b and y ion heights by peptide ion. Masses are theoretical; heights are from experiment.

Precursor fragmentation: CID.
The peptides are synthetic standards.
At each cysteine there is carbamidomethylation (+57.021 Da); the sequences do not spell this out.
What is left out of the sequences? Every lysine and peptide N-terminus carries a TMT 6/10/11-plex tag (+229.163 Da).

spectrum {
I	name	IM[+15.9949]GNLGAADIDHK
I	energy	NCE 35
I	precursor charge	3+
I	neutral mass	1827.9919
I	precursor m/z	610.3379
1. productMz=513.33 intensity=100.0 ann=y_2
2. productMz=376.28 intensity=70.0 ann=y_1
3. productMz=628.36 intensity=70.0 ann=y_3
4. productMz=257.17 intensity=50.0 ann=y_2²⁺
5. productMz=371.23 intensity=40.0 ann=y_4²⁺
6. productMz=1088.56 intensity=40.0 ann=b_9
7. productMz=428.74 intensity=30.0 ann=y_5²⁺
8. productMz=464.26 intensity=30.0 ann=y_6²⁺
9. productMz=831.46 intensity=30.0 ann=b_6
10. productMz=314.68 intensity=20.0 ann=y_3²⁺
11. productMz=661.35 intensity=20.0 ann=b_4
12. productMz=727.37 intensity=20.0 ann=b_12²⁺
13. productMz=741.45 intensity=20.0 ann=y_4
14. productMz=774.44 intensity=20.0 ann=b_5
15. productMz=856.47 intensity=20.0 ann=y_5
16. productMz=902.50 intensity=20.0 ann=b_7
17. productMz=1316.67 intensity=20.0 ann=b_11
18. productMz=499.78 intensity=10.0 ann=y_7²⁺
19. productMz=528.29 intensity=10.0 ann=y_8²⁺
20. productMz=927.51 intensity=10.0 ann=y_6
21. productMz=973.53 intensity=10.0 ann=b_8
}

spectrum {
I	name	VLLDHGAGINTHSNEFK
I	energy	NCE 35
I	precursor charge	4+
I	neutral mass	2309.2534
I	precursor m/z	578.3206
1. productMz=670.43 intensity=100.0 ann=b_4
2. productMz=752.39 intensity=85.0 ann=y_12²⁺
3. productMz=404.25 intensity=78.0 ann=b_5²⁺
4. productMz=547.62 intensity=74.0 ann=y_13³⁺
5. productMz=432.76 intensity=69.0 ann=b_6²⁺
6. productMz=596.65 intensity=62.0 ann=b_15³⁺
7. productMz=688.36 intensity=61.0 ann=y_10²⁺
8. productMz=523.34 intensity=51.0 ann=y_2
9. productMz=723.88 intensity=51.0 ann=y_11²⁺
10. productMz=853.46 intensity=51.0 ann=y_5
11. productMz=468.28 intensity=44.0 ann=b_7²⁺
12. productMz=652.39 intensity=43.0 ann=y_3
13. productMz=515.62 intensity=42.0 ann=b_13³⁺
14. productMz=766.43 intensity=36.0 ann=y_4
15. productMz=376.28 intensity=30.0 ann=y_1
16. productMz=660.88 intensity=29.0 ann=b_11²⁺
17. productMz=496.79 intensity=28.0 ann=b_8²⁺
18. productMz=486.61 intensity=23.0 ann=b_12³⁺
19. productMz=553.63 intensity=19.0 ann=b_14³⁺
20. productMz=610.35 intensity=17.0 ann=b_10²⁺
21. productMz=553.33 intensity=16.0 ann=b_9²⁺
22. productMz=729.41 intensity=15.0 ann=b_12²⁺
23. productMz=645.67 intensity=14.0 ann=b_16³⁺
24. productMz=555.41 intensity=13.0 ann=b_3
25. productMz=603.31 intensity=13.0 ann=y_8²⁺
26. productMz=495.76 intensity=12.0 ann=y_6²⁺
27. productMz=459.24 intensity=10.0 ann=y_10³⁺
28. productMz=659.85 intensity=9.0 ann=y_9²⁺
29. productMz=442.32 intensity=7.0 ann=b_2
30. productMz=546.29 intensity=7.0 ann=y_7²⁺
31. productMz=990.52 intensity=5.0 ann=y_6
32. productMz=807.49 intensity=4.0 ann=b_5
33. productMz=329.24 intensity=3.0 ann=b_1
34. productMz=820.92 intensity=3.0 ann=y_13²⁺
35. productMz=427.23 intensity=2.0 ann=y_5²⁺
36. productMz=585.96 intensity=2.0 ann=y_14³⁺
37. productMz=623.65 intensity=2.0 ann=y_15³⁺
38. productMz=772.92 intensity=2.0 ann=b_13²⁺
39. productMz=829.94 intensity=2.0 ann=b_14²⁺
40. productMz=894.47 intensity=2.0 ann=b_15²⁺
41. productMz=991.52 intensity=2.0 ann=y_16²⁺
42. productMz=1091.57 intensity=1.0 ann=y_7
}

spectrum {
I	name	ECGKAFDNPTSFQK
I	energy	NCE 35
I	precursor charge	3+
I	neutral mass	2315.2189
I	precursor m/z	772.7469
1. productMz=633.83 intensity=100.0 ann=b_7²⁺
2. productMz=690.85 intensity=28.0 ann=b_8²⁺
3. productMz=1050.58 intensity=27.0 ann=y_7
4. productMz=936.54 intensity=14.0 ann=y_6
5. productMz=692.36 intensity=7.0 ann=y_10²⁺
6. productMz=738.43 intensity=7.0 ann=y_4
7. productMz=651.40 intensity=6.0 ann=y_3
8. productMz=739.38 intensity=6.0 ann=b_9²⁺
9. productMz=979.51 intensity=6.0 ann=y_13²⁺
10. productMz=576.26 intensity=5.0 ann=b_3
11. productMz=376.28 intensity=4.0 ann=y_1
12. productMz=504.33 intensity=4.0 ann=y_2
13. productMz=789.90 intensity=4.0 ann=b_10²⁺
14. productMz=833.42 intensity=4.0 ann=b_11²⁺
15. productMz=839.48 intensity=4.0 ann=y_5
16. productMz=502.78 intensity=3.0 ann=b_5²⁺
17. productMz=970.98 intensity=3.0 ann=b_13²⁺
18. productMz=1266.66 intensity=3.0 ann=b_7
19. productMz=359.21 intensity=2.0 ann=b_1
20. productMz=467.27 intensity=2.0 ann=b_4²⁺
21. productMz=899.50 intensity=2.0 ann=y_12²⁺
22. productMz=1380.70 intensity=2.0 ann=b_8
23. productMz=468.77 intensity=1.0 ann=y_6²⁺
24. productMz=906.95 intensity=1.0 ann=b_12²⁺
25. productMz=1165.61 intensity=1.0 ann=y_8
}

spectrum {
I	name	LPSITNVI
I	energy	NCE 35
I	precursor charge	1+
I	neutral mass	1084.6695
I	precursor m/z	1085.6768
1. productMz=954.58 intensity=100.0 ann=b_7
2. productMz=855.51 intensity=57.0 ann=b_6
3. productMz=743.43 intensity=34.0 ann=y_7
4. productMz=640.42 intensity=20.0 ann=b_4
5. productMz=741.47 intensity=18.0 ann=b_5
6. productMz=343.25 intensity=12.0 ann=b_1
7. productMz=527.34 intensity=10.0 ann=b_3
8. productMz=440.31 intensity=1.0 ann=b_2
9. productMz=559.34 intensity=1.0 ann=y_5
}

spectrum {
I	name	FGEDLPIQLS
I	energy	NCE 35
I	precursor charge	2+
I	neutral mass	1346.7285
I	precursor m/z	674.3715
1. productMz=791.41 intensity=100.0 ann=b_5
2. productMz=557.33 intensity=58.8 ann=y_5
3. productMz=1129.61 intensity=41.2 ann=b_8
4. productMz=1001.55 intensity=29.4 ann=b_7
5. productMz=347.19 intensity=8.8 ann=y_3
6. productMz=219.13 intensity=5.9 ann=y_2
}